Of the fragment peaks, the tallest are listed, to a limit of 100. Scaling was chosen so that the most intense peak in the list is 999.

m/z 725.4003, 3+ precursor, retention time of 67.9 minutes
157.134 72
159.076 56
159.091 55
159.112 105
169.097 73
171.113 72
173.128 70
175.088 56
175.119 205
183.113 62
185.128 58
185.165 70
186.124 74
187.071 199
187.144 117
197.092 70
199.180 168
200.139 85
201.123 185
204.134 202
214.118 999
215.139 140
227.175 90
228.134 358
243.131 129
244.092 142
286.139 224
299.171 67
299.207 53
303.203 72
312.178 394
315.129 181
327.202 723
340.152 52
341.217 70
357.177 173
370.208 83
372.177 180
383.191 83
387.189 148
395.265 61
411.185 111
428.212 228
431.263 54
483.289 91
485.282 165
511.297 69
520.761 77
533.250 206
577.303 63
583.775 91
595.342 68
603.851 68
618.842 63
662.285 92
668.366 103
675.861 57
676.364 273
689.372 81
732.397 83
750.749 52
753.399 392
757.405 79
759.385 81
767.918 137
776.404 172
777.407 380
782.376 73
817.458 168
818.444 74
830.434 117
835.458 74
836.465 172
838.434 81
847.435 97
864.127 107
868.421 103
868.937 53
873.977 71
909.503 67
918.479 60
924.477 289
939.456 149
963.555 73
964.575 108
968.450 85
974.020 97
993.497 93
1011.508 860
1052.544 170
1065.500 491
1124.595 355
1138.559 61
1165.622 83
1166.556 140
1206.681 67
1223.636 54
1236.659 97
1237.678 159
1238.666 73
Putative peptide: INEAIVAVQAIIADPKTDHR, probability 0.99
PTMs: none
Chemical formula: C95H160N28O30
Explained intensity: 24%
Cleavages seen: 14 of 19
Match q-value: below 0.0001
From protein: RNA transcription, translation and transport factor protein (RTRAF, Q9Y224)
Location: 219-238
Order not shown by the fragments: I1-N2, V8-Q9, P15-D18
Identified fragments:
* 175.119 = y1
* 312.178 = y2
* 753.399 = y6
* 868.421 = y7
* 939.456 = y8
* 1052.544 = y9
* 1165.622 = y10
* 1236.659 = y11
* 618.842 = y11^2+
* 732.397 = y13^2+
* 767.918 = y14^2+
* 817.458 = y15^2+
* 909.503 = y17^2+
* 974.020 = y18^2+
* 228.134 = b2
* 357.177 = b3
* 428.212 = b4
* 340.152 = b3-NH3
* 411.185 = b4-NH3
* 200.139 = a2
* 299.171 = int(AVQ)
* 315.129 = int(NEA)
* 370.208 = int(AVQA)
Further peaks fit a co-eluting peptide: VNLLSFTGSTQVGK (2+), giving y2 204.134, b2 214.118, y3 303.203, b3 327.202, y4 431.263, y7 676.364, y8 777.407, y9 924.477, y10 1011.508, y11 1124.595, y12 1237.678

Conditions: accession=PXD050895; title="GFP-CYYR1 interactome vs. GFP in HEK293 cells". The origin of the sample is Homo sapiens. Recorded for this sample: strain: HEK293; material: cell lysate; extract: GFP-Trap affinity pull-down. The proteins underwent trypsin digestion. Precursors were fragmented using HCD; instrument: Q Exactive HF-X.